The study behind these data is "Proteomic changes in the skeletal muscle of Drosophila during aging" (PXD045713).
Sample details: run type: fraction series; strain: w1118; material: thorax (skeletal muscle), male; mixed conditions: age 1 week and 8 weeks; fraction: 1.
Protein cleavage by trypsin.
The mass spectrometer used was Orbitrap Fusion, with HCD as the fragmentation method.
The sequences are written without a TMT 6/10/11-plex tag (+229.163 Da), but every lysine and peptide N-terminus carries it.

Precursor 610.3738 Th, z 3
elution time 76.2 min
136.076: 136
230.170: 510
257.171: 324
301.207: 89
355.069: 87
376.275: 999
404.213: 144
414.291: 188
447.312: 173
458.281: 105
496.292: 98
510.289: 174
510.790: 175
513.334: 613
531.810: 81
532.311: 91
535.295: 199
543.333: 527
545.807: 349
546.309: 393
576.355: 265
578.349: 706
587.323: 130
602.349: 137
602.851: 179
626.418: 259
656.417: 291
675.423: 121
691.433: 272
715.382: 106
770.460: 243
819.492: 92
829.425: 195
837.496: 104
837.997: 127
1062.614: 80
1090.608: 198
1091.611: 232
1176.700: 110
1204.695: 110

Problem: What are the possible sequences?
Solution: YREEVLAILHK [99%]

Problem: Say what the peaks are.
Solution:
- 376.275: y1
- 513.334: y2
- 257.171: y2++
- 626.418: y3
- 404.213: b4++
- 510.289: b6++
- 1090.608: b7
- 545.807: b7++
- 602.349: b8++
- 532.311: b2-NH3
- 1062.614: a7
- 136.076: imm(Y)
- 230.170: intact tag
- 510.790: b6++ M+1
- 546.309: b7++ M+1
- 602.851: b8++ M+1
- 1091.611: b7 M+1

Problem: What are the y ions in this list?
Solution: y1, y2 and y3.

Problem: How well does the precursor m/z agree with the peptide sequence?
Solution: Calculated m/z 610.3732 implies an error of +1.0 ppm.

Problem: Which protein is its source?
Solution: SET domain-containing protein SmydA-8, isoform A (SmydA-8, O46040), residues 435 to 445 (not unique: other genes encoding it, 1).